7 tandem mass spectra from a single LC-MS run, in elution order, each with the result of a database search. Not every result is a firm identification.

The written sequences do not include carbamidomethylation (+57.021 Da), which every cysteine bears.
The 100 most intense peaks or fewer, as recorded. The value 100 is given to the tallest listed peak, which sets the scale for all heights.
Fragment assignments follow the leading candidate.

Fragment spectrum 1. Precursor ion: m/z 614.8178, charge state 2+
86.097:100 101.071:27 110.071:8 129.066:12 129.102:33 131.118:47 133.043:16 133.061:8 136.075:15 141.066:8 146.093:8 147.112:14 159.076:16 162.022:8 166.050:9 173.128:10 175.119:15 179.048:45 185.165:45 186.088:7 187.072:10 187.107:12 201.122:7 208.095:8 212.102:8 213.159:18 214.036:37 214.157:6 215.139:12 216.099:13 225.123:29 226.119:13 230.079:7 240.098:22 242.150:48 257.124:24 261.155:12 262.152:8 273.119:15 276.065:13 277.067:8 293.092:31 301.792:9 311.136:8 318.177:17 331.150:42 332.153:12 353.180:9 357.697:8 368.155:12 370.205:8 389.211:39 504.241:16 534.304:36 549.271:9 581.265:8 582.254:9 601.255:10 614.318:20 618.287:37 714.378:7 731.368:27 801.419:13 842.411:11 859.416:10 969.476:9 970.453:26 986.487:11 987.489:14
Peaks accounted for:
86.097 → imm L/I
242.150 → b2
389.211 → y4
618.287 → y6
129.102 → y1-H2O
225.123 → b2-NH3
101.071 → imm Q
731.368 → y7
970.453 → y9-NH3
318.177 → y3
504.241 → y5
987.489 → y9
147.112 → y1
261.155 → y2
842.411 → y8-NH3
859.416 → y8
601.255 → y6-NH3
353.180 → b3-NH3
969.476 → y9-H2O
549.271 → y10-H2O²⁺
370.205 → b3
214.157 → a2
Candidate sequences:
* LQQQLNDAGNK, 99%
Share of listed intensity explained: 41%
Cleavages seen: 9 of 10

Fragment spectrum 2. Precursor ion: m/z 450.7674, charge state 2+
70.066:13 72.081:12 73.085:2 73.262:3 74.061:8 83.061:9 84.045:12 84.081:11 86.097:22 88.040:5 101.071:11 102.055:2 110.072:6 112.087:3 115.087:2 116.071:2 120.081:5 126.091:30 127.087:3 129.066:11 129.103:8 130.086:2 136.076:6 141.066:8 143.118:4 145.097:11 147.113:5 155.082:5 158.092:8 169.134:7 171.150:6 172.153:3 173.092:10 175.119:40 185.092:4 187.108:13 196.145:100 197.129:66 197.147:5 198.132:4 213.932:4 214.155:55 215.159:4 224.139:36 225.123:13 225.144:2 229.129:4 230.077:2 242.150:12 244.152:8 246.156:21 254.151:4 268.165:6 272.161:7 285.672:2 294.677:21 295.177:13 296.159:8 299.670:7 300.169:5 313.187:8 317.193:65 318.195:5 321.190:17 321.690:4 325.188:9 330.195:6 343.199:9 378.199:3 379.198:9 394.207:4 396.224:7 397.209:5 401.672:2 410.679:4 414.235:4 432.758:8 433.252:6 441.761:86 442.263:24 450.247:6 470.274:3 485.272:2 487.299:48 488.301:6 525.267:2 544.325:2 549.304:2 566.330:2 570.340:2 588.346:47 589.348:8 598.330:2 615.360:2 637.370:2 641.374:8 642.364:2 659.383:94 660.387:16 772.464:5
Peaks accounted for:
659.383 → y6
441.761 → precursor-H2O²⁺
214.155 → a2
487.299 → y4
175.119 → y1
224.139 → b2-H2O
442.263 → precursor-H2O²⁺ 13C
86.097 → imm L/I
321.190 → y6-H2O²⁺
660.387 → y6 13C
70.066 → imm P
225.123 → b2-NH3
295.177 → internal PSK-H2O
84.045 → imm Q-NH3
242.150 → b2
84.081 → imm K-NH3
101.071 → a1
145.097 → internal TA-CO
173.092 → internal TA
325.188 → b3-H2O
343.199 → b3
641.374 → y6-H2O
244.152 → y4²⁺
158.092 → y1-NH3
313.187 → internal PSK
74.061 → imm T
396.224 → b4-H2O
488.301 → y4 13C
330.195 → y6²⁺
772.464 → y7
155.082 → internal TA-H2O
397.209 → b4-NH3
414.235 → b4
185.092 → internal PS
321.690 → y6-H2O²⁺ 13C
215.159 → a2 13C
112.087 → imm R-NH3
470.274 → y4-NH3
225.144 → b2-H2O 13C
Candidate sequences:
* QITAPSKR, 75%

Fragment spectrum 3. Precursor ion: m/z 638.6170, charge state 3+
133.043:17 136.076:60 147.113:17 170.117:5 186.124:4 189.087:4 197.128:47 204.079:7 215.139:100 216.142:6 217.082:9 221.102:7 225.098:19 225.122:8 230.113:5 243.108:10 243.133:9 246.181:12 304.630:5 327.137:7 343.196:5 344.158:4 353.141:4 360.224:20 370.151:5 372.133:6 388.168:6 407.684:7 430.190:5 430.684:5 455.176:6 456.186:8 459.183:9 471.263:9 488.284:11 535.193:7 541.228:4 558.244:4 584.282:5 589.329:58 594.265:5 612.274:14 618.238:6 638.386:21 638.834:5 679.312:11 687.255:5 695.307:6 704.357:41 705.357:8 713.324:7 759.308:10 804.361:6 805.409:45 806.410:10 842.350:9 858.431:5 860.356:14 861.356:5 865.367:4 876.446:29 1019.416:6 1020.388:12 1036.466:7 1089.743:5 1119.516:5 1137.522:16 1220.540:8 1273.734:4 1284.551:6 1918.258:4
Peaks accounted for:
215.139 → a2
136.076 → imm Y
589.329 → y5
805.409 → y7
704.357 → y6
876.446 → y8
360.224 → y3
225.098 → internal SH
147.113 → y1
133.043 → imm C(cam)
1137.522 → y10
860.356 → b7-H2O
612.274 → b5-H2O
1020.388 → b8-H2O
246.181 → y2
488.284 → y4
806.410 → y7 13C
759.308 → b6-H2O
243.108 → internal QN
243.133 → b2
471.263 → y4-NH3
217.082 → internal TD
459.183 → internal DTQN
225.122 → b2-H2O
705.357 → y6 13C
713.324 → b6-CH4SO
1036.466 → y9
535.193 → internal YSHM[Oxidation]
372.133 → internal SHM[Oxidation]
216.142 → a2 13C
1284.551 → y11
230.113 → internal TQ
858.431 → y8-H2O
343.196 → y3-NH3
1119.516 → y10-H2O
861.356 → b7-H2O 13C
430.684 → b7-H2O²⁺
344.158 → internal TQN
189.087 → internal TD-CO
Candidate sequences:
* EIYSHM[Oxidation]TCATDTQNVK, 99%
Share of listed intensity explained: 73%
Cleavages seen: 12 of 15

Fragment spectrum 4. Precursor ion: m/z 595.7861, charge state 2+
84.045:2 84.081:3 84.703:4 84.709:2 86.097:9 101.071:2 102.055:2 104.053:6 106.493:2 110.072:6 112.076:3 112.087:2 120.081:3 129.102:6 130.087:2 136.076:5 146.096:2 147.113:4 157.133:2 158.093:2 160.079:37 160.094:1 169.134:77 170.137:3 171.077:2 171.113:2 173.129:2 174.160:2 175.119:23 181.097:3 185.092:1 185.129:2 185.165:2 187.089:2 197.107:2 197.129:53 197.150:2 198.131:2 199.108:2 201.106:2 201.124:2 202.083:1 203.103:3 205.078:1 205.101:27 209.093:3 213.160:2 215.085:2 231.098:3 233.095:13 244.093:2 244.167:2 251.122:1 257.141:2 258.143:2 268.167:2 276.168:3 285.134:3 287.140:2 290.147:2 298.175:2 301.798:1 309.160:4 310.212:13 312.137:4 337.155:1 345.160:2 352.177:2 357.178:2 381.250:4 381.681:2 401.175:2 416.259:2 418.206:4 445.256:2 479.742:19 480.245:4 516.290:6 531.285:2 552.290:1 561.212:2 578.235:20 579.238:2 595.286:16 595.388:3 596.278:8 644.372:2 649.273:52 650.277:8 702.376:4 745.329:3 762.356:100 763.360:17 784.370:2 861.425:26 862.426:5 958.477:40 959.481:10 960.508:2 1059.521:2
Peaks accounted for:
762.356 → y6
169.134 → internal PV-CO
197.129 → internal PV
649.273 → y5
958.477 → y8
205.101 → a2
861.425 → y7
175.119 → y1
578.235 → y4
479.742 → y8²⁺
763.360 → y6 13C
233.095 → b2
310.212 → internal PVL
959.481 → y8 13C
86.097 → imm L/I
650.277 → y5 13C
104.053 → imm M
862.426 → y7 13C
312.137 → b3-H2O
480.245 → y8²⁺ 13C
418.206 → y3
381.250 → internal PVLA
170.137 → internal PV-CO 13C
745.329 → y6-NH3
181.097 → internal TP-H2O
579.238 → y4 13C
244.093 → internal QD
185.165 → internal VL-CO
215.085 → b2-H2O
561.212 → y4-NH3
171.113 → internal TP-CO
158.093 → y1-NH3
198.131 → internal PV 13C
199.108 → internal TP
298.175 → internal TPV
1059.521 → y9
290.147 → y2
101.071 → imm Q
401.175 → y3-NH3
381.681 → y6²⁺
112.087 → imm R-NH3
185.129 → internal LA
345.160 → internal LAC
157.133 → internal LA-CO
213.160 → internal VL
84.045 → imm Q-NH3
Candidate sequences:
* MTPVLACQDR, 99%
Share of listed intensity explained: 76%
Cleavages seen: 9 of 9

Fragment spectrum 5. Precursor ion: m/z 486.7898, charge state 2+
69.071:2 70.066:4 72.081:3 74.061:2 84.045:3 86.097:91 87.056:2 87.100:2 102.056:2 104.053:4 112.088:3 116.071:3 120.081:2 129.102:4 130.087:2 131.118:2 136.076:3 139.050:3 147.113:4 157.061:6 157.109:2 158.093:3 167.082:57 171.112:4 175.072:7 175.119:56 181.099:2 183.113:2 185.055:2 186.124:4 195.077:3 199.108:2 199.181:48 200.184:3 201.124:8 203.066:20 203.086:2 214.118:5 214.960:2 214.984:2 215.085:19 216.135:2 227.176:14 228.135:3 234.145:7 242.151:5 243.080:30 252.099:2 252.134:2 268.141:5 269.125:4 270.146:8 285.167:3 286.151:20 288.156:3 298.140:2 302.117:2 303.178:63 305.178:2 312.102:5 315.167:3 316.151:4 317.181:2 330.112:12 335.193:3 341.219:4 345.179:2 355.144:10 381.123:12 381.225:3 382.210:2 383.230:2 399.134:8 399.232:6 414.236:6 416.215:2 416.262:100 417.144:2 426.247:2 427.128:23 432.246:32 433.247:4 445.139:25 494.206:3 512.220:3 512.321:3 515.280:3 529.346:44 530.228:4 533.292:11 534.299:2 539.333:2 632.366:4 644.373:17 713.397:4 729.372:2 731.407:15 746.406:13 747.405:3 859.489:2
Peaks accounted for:
86.097 → imm L/I
199.181 → a2
432.246 → y4
227.176 → b2
746.406 → y7
533.292 → y5
234.145 → y2
414.236 → y4-H2O
341.219 → b3
632.366 → y6
129.102 → y1-H2O
147.113 → y1
433.247 → y4 13C
70.066 → imm P
747.405 → y7 13C
335.193 → y3
315.167 → internal NVT
72.081 → imm V
200.184 → a2 13C
515.280 → y5-H2O
87.056 → imm N
859.489 → y8
216.135 → y2-H2O
534.299 → y5 13C
130.087 → y1-NH3
729.372 → y7-NH3
74.061 → imm T
87.100 → imm L/I 13C
317.181 → y3-H2O
Candidate sequences:
* LLNVTPTSK, 99%
Share of listed intensity explained: 28%
Cleavages seen: 8 of 8

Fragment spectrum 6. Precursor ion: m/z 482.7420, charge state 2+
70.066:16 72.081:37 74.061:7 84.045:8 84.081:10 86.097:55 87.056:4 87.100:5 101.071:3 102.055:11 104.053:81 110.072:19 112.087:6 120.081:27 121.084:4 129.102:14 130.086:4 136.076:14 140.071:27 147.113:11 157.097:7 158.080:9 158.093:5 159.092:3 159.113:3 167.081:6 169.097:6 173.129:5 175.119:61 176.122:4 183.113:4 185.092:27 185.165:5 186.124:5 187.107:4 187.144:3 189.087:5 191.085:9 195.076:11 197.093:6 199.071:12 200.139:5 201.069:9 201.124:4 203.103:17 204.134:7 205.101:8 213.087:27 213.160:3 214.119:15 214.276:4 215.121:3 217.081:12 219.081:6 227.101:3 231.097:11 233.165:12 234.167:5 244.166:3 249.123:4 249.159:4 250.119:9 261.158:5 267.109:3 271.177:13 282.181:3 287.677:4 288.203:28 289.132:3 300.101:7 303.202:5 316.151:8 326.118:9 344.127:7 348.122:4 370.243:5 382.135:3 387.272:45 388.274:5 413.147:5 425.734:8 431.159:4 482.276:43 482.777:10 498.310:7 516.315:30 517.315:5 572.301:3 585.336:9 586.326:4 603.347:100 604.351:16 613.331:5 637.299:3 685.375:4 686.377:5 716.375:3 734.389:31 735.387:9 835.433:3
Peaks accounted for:
603.347 → y5
104.053 → imm M
175.119 → y1
86.097 → imm L/I
387.272 → y3
72.081 → imm V
734.389 → y6
516.315 → y4
288.203 → y2
213.087 → b2-H2O
203.103 → a2
604.351 → y5 13C
271.177 → y2-NH3
199.071 → internal SE-H2O
217.081 → internal SE
102.055 → a1
231.097 → b2
191.085 → internal MS-CO
201.069 → internal MS-H2O
585.336 → y5-H2O
735.387 → y6 13C
316.151 → internal SEV
84.045 → imm E-H2O
74.061 → imm T
344.127 → b3-H2O
219.081 → internal MS
112.087 → imm R-NH3
517.315 → y4 13C
388.274 → y3 13C
87.100 → imm L/I 13C
158.093 → y1-NH3
185.165 → internal VL-CO
189.087 → internal SE-CO
370.243 → y3-NH3
176.122 → y1 13C
348.122 → internal MSE
586.326 → y5-NH3
431.159 → b4-H2O
213.160 → internal VL
835.433 → y7
716.375 → y6-H2O
Candidate sequences:
* ETMSEVLR, 99%
Share of listed intensity explained: 60%
Cleavages seen: 7 of 7

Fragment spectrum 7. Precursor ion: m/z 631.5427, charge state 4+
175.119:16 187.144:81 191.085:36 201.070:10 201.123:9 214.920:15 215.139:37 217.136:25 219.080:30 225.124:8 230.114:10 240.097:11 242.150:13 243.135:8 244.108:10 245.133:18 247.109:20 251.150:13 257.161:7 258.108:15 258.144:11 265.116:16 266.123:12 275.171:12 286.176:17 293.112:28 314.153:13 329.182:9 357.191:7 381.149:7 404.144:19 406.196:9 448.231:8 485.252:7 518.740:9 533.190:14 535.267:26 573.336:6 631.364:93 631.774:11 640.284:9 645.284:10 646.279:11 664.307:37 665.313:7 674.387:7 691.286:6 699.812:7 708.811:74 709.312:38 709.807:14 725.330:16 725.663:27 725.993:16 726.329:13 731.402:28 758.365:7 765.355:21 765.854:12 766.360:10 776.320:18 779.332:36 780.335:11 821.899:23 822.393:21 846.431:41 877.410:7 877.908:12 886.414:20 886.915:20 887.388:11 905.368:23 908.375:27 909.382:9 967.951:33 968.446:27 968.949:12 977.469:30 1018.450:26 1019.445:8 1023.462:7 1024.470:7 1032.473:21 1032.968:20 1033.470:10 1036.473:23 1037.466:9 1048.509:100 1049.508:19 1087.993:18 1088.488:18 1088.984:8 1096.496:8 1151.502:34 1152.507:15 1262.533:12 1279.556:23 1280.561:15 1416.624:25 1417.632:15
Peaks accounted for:
708.811 → y11²⁺
709.312 → y11²⁺ 13C
664.307 → y5
215.139 → internal EL-CO
779.332 → y6
191.085 → a2
1151.502 → y9
967.951 → y15²⁺
219.080 → b2
293.112 → internal EY
968.446 → y15²⁺ 13C
908.375 → y7
1018.450 → y8-H2O
535.267 → y4
1416.624 → y11
1279.556 → y10
821.899 → y13²⁺
1036.473 → y8
1032.473 → y16²⁺
765.355 → y12²⁺
1032.968 → y16²⁺ 13C
886.414 → y14²⁺
886.915 → y14²⁺ 13C
1087.993 → y17-NH3²⁺
1088.488 → y17-NH3²⁺ 13C
265.116 → internal EY-CO
175.119 → y1
1417.632 → y11 13C
258.108 → internal QE
1152.507 → y9 13C
1280.561 → y10 13C
314.153 → b3-H2O
242.150 → internal IQ
251.150 → internal IH
877.908 → y14-NH3²⁺
968.949 → y15²⁺ 13C2
1262.533 → y10-NH3
266.123 → internal HQ
765.854 → y12²⁺ 13C
780.335 → y6 13C
258.144 → internal KE
240.097 → internal QE-H2O
230.114 → internal QE-CO
1033.470 → y16²⁺ 13C2
201.070 → b2-H2O
766.360 → y12²⁺ 13C2
406.196 → internal YEL
640.284 → y10²⁺
909.382 → y7 13C
329.182 → internal SIQ
518.740 → y8²⁺
201.123 → internal SI
243.135 → internal EL
1088.984 → y17-NH3²⁺ 13C2
1019.445 → y8-H2O 13C
225.124 → internal EL-H2O
1096.496 → y17²⁺
448.231 → y3
1023.462 → y16-H2O²⁺
381.149 → internal HQD
877.410 → y14-H2O²⁺
665.313 → y5 13C
699.812 → y11-H2O²⁺
Candidate sequences:
* MSIQEYELIHQDKEDESCLR, 99%
Share of listed intensity explained: 58%
Cleavages seen: 17 of 19

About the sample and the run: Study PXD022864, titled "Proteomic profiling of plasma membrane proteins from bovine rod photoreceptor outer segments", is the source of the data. The study covers Bos taurus and Mus musculus. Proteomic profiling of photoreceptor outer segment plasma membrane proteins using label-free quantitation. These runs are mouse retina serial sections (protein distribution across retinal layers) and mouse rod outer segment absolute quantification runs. The enzyme used for digestion was trypsin. Acquisition: HCD on Q Exactive HF.